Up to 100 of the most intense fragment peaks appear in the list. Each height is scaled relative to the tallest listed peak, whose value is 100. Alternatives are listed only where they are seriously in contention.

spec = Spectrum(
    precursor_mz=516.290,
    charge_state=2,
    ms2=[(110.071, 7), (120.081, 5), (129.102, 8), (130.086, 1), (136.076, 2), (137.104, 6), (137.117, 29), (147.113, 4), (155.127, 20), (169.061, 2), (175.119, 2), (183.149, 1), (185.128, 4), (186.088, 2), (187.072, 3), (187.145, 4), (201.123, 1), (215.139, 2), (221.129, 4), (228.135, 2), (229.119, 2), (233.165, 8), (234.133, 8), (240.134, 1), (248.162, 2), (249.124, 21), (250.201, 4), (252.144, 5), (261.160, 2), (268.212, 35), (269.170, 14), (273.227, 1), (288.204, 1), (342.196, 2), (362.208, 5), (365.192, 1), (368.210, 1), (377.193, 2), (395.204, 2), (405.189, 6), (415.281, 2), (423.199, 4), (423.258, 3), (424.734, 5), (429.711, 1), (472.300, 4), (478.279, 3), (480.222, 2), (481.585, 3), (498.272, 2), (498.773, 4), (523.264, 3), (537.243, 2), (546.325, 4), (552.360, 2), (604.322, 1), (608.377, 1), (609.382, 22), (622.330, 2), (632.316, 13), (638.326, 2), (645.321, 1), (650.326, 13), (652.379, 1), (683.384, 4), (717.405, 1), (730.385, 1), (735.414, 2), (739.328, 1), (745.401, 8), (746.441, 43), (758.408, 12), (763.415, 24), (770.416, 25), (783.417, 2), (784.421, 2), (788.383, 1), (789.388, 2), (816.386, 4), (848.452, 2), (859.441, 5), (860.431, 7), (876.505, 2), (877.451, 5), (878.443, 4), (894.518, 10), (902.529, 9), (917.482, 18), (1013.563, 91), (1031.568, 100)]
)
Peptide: EGVHGGLINK[Label:13C(6)15N(2)] (99%)
Formula: C38[13C]6H74N12[15N]2O14; Calculated monoisotopic mass: 1030.5651 Da; Taxon: Homo sapiens; Order taken from the database: none
Assignments: {"y1": 155.127, "y2": 269.170, "y5": 552.360, "y6": 609.382, "y7": 746.441, "y8^2": 423.258, "y9": 902.529, "b2": 187.072, "b4": 423.199, "b5": 480.222, "b6": 537.243, "b7": 650.326, "b8": 763.415, "b9": 877.451, "y1-18": 137.117, "y2-17": 252.144, "b2-18": 169.061, "b4-18": 405.189, "b7-18": 632.316, "b8-18": 745.401, "b9-18": 859.441, "b9-17": 860.431, "a4": 395.204, "a7": 622.330, "a8": 735.414, "p": 1031.568, "int(GGL)": 228.135, "int(HGGL)": 365.192, "imm H": 110.071}

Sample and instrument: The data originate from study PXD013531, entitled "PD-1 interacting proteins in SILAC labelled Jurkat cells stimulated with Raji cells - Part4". Species sampled: Homo sapiens. Protease for the digest: trypsin. Mass spectrometer: Orbitrap Fusion Lumos. Peaks come from MaxQuant's processed lists, in which most multiply charged fragments are given as 1+.